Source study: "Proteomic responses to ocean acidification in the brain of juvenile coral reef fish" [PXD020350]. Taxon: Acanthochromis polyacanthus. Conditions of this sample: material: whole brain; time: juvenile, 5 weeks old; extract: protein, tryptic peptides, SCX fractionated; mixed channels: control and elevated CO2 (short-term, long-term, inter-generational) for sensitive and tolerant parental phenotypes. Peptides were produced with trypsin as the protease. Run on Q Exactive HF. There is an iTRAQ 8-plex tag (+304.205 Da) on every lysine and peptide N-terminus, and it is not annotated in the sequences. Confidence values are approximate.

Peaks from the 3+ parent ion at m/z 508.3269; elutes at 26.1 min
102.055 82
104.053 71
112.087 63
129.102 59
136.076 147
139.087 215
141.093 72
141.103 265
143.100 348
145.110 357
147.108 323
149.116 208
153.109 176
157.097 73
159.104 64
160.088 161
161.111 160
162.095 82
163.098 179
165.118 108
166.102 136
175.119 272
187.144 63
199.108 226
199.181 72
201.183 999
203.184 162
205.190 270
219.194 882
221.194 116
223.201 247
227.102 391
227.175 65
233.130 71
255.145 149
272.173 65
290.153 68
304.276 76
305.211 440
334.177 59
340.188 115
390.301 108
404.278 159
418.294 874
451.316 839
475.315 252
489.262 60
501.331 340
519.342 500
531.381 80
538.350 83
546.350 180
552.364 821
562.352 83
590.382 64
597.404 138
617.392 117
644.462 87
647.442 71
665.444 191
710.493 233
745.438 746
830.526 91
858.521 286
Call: ITPELLTK
Certainty: 0.99
Modified residues: only the fixed ones | Calculated mass: 1521.9592 Da | Mass error: -0.2 ppm | Cleavages seen: 6 of 7 | Neutral mass: 1521.959 Da | Order taken from the database: P3-E4
Fragment ions:
  102.06 immonium E
  305.21 tag ion
  340.19 PEL internal
  390.30 a1
  418.29 b1
  451.32 y1
  501.33 b2-18
  519.34 b2
  552.36 y2
  647.44 y3-18
  665.44 y3
  745.44 b4
  830.53 a5
  858.52 b5